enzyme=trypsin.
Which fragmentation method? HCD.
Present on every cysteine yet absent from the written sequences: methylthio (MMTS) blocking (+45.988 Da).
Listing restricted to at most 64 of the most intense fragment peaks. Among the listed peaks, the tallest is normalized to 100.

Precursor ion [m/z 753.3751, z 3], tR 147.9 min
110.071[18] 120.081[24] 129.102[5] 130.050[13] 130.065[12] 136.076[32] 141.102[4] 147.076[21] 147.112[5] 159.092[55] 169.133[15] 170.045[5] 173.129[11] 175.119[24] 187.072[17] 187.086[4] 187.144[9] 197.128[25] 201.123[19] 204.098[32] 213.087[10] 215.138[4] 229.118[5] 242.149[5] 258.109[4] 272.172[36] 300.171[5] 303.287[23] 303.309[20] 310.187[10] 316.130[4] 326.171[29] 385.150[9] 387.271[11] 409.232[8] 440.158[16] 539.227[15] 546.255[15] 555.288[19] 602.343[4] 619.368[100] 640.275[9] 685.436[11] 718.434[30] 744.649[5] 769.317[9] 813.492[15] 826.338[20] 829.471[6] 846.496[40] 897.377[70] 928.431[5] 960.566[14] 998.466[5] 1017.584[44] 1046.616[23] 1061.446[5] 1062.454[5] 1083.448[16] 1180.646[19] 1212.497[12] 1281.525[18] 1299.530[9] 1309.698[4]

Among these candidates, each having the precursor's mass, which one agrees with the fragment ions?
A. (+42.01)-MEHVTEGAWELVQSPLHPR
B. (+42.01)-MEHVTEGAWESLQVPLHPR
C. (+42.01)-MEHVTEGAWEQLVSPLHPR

B

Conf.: almost certain, 99%
Assigned peaks: y1+ +R at 175.119 | y2+ +P at 272.172 | y3+ +H at 409.232 | y5+ +PL at 619.368 | y5++ at 310.187 | y6+ +V at 718.434 | y7+ +Q at 846.496 | y9+ +SL at 1046.616 | b3+ +(+42.01)-MEH at 440.158 | b4+ +V at 539.227 | b5+ +T at 640.275 | b6+ +E at 769.317 | b7+ +G at 826.338 | b8+ +A at 897.377 | b9+ +W at 1083.448 | b10+ +E at 1212.497 | b11+ +S at 1299.530 | y5-NH3+ at 602.343 | y7-NH3+ at 829.471 | b11-H2O+ at 1281.525 | VP-CO internal at 169.133 | VT-CO internal at 173.129 | EG internal at 187.072 | VP internal at 197.128 | VT internal at 201.123 | LQ internal at 242.149 | EGA internal at 258.109 | WE internal at 316.130 | imm. H at 110.071 | imm. W at 159.092